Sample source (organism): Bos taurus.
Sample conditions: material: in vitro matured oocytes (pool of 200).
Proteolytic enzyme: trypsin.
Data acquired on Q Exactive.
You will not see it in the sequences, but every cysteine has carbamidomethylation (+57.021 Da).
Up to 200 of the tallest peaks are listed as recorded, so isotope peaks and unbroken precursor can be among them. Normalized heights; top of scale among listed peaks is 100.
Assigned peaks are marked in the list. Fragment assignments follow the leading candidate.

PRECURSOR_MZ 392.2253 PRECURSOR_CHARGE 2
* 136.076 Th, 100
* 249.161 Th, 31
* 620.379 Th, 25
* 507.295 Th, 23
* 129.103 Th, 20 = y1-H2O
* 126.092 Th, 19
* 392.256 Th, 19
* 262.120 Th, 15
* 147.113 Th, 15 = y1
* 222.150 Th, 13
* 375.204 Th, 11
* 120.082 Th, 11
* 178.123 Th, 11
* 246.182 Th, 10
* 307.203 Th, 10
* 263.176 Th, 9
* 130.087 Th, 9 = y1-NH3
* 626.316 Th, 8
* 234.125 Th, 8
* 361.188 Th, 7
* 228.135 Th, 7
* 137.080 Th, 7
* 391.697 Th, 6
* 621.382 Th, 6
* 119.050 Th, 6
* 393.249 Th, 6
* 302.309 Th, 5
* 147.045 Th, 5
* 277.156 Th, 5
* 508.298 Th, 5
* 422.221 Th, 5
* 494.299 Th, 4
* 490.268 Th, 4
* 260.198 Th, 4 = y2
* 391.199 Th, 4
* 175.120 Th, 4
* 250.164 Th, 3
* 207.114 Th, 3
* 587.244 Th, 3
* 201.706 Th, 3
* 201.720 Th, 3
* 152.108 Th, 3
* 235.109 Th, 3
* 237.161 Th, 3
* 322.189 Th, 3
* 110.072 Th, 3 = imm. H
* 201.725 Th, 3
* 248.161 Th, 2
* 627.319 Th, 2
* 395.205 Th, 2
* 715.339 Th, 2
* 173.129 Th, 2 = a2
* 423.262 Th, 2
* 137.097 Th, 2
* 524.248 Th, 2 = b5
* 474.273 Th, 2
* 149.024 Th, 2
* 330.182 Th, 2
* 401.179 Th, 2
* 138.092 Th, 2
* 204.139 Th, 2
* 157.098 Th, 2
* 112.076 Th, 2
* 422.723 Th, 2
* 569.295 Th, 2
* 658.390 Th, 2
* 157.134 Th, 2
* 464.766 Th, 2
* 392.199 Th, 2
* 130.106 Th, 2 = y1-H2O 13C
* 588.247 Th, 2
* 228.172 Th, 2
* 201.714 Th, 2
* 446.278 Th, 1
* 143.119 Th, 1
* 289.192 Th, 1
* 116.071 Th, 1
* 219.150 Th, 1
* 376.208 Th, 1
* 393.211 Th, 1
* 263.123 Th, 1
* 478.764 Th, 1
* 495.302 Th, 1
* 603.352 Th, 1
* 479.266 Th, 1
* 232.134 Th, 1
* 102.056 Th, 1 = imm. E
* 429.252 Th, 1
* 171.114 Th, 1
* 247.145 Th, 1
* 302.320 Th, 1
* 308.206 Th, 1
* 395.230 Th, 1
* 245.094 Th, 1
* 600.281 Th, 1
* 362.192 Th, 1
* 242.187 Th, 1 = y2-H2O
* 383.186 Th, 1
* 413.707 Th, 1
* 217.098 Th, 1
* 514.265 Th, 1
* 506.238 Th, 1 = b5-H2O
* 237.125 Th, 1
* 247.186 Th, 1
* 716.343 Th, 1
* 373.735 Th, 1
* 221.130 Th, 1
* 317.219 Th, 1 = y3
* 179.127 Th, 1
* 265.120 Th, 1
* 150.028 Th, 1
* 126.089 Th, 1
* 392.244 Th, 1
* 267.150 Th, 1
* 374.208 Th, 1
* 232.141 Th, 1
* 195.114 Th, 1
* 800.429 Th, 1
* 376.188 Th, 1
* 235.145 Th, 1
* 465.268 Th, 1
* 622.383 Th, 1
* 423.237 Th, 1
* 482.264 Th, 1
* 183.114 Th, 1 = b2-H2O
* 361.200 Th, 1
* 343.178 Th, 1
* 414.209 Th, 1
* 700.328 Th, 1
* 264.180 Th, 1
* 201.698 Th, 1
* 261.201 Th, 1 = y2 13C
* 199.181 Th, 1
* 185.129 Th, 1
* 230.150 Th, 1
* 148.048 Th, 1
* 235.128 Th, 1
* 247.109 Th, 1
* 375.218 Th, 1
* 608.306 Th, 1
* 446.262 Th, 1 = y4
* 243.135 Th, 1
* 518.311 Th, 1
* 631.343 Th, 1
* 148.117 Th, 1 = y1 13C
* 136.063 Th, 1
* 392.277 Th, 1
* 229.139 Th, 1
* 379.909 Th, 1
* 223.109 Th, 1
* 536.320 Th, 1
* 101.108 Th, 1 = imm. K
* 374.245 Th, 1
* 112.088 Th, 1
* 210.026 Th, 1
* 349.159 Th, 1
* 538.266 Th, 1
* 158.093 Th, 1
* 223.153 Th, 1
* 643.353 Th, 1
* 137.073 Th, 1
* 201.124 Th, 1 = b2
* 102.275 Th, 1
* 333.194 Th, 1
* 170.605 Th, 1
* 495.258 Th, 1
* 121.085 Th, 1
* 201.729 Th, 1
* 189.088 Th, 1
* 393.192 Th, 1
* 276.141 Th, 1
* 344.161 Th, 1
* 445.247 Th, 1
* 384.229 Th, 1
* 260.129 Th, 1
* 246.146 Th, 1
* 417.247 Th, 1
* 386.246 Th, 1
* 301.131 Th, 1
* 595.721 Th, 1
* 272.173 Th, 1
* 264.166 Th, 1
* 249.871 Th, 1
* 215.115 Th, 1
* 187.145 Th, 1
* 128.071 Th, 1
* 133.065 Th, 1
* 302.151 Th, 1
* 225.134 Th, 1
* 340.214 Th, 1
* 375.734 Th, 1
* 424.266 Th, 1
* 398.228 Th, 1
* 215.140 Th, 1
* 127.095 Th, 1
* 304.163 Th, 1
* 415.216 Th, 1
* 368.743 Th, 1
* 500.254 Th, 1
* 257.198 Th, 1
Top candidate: TVHEGLK
Assignment confidence: likely
Competing matches: n/a
Precursor neutral mass: 782.436 Da